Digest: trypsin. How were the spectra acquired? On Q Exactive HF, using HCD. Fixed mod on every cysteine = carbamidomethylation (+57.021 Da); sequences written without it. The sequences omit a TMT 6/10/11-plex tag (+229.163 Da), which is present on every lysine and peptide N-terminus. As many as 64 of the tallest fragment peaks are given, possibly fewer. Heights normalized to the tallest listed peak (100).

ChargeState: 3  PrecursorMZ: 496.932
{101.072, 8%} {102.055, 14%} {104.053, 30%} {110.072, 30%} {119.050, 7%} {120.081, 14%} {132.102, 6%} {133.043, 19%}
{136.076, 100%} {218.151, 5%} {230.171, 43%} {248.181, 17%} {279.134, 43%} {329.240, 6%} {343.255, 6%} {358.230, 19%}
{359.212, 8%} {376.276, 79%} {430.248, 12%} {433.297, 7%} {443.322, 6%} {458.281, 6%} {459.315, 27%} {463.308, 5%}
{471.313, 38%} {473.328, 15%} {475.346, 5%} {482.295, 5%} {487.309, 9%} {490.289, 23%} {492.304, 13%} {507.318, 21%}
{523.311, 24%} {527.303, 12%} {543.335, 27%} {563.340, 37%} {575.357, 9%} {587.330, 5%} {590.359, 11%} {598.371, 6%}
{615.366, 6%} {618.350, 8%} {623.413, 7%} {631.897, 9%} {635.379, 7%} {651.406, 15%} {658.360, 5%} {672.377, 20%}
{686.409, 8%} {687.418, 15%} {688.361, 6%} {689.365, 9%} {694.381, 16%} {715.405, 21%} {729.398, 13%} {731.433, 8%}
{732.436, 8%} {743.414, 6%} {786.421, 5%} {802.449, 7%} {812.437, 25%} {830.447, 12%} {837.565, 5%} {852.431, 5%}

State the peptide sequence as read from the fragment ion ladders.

The precursor has m/z 496.932 and charge 3+, which gives a neutral mass of 1487.774 Da.

We read the y series from the C-terminus, starting from water plus a proton (19.018):
y1 376.276: +357.258 = K(+229.16)
y2 507.318: +131.042 = M
y3 635.379: +128.061 = Q
Subtracting the last y ion from MH+: 853.40 = a gap that this step does not resolve

For the b series, read from the N-terminus and start from a proton (1.007):
b1 329.240: +328.233 = V with the terminal +229.16
b2 492.304: +163.064 = Y
b3 563.340: +71.036 = A
b4 694.381: +131.041 = M

Across the two ladders, b 694.381 to the complement of y 635.379: 160.03 = C(+57.02)

VYAMCQMK is the matched peptide, and its calculated mass is 1487.770 Da.

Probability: 0.99
Labelled peaks: 101.072 imm Q | 104.053 imm M | 133.043 imm C(cam) | 136.076 imm Y | 230.171 whole tag | 329.240 b1 | 376.276 y1 | 490.289 y2-NH3 | 492.304 b2 | 507.318 y2 | 563.340 b3 | 618.350 y3-NH3 | 635.379 y3 | 694.381 b4